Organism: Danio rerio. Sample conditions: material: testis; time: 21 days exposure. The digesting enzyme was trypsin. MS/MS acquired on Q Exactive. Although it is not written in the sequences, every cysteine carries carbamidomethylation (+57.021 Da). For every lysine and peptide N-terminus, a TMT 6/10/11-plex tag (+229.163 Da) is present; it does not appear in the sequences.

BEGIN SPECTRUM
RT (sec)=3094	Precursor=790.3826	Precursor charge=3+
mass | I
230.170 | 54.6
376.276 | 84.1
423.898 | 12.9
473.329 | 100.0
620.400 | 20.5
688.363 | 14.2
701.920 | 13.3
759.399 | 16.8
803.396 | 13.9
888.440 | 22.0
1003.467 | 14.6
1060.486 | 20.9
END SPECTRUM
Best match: WNSAAEDGVSDCEVFPK - 0.99
Molecular formula: C98[13C]8H159N23[15N]2O34S
Theoretical neutral mass: 2368.1411 Da
Intensity explained: 90%
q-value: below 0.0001
Protein match: Heat shock 70 kDa protein 4 (hspa4b, Q7ZUM5)
Residues: 406-422
Order taken from the database: W1-A4, V9-V14
Matched peaks: 473.33 -> y2 | 376.28 -> y1 | 230.17 -> intact tag | 888.44 -> b6 | 1060.49 -> b8 | 620.40 -> y3 | 759.40 -> b5 | 1003.47 -> b7 | 688.36 -> b4